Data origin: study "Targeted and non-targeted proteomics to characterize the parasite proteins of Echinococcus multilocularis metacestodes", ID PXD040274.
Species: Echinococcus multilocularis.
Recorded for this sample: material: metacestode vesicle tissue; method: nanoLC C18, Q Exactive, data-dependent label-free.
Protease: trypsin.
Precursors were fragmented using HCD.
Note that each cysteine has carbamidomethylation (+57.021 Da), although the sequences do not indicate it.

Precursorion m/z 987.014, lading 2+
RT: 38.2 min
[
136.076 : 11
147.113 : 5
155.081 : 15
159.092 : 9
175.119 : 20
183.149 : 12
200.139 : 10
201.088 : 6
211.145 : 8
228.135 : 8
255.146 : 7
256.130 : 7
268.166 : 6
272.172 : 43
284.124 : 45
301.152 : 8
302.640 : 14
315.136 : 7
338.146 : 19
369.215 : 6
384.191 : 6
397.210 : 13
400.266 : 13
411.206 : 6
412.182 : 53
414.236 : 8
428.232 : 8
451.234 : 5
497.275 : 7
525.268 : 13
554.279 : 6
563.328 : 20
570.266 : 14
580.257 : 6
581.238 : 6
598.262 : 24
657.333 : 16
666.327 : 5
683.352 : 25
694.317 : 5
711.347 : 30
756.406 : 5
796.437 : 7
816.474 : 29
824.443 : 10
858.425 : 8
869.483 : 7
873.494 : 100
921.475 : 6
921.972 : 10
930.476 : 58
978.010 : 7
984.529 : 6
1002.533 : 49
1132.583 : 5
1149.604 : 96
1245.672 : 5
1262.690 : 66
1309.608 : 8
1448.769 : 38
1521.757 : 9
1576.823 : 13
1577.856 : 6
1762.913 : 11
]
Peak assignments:
175.119 y1
272.172 y2
400.266 y3
563.328 y4
816.474 y7
873.494 y8
1002.533 y9
1149.604 y10
1262.690 y11
1448.769 y12
1576.823 y13
930.476 y16^2
211.145 b2
268.166 b3
397.210 b4
525.268 b5
711.347 b6
255.146 y2-NH3
984.529 y9-H2O
1132.583 y10-NH3
1245.672 y11-NH3
921.475 y16-H2O^2
921.972 y16-NH3^2
694.317 b6-NH3
183.149 a2
369.215 a4
497.275 a5
683.352 a6
978.010 prec-H2O^2
155.081 internal PG
284.124 internal PGE
412.182 internal PGEQ
428.232 internal QWL
598.262 internal PGEQW
136.076 imm Y
159.092 imm W
Proposed sequence: IPGEQWLFEGPGVYKPR
How sure: almost certain
Modifications: none
Formula: C94H137N23O24
Explained intensity: 79%
Cleavages seen: 14 of 16
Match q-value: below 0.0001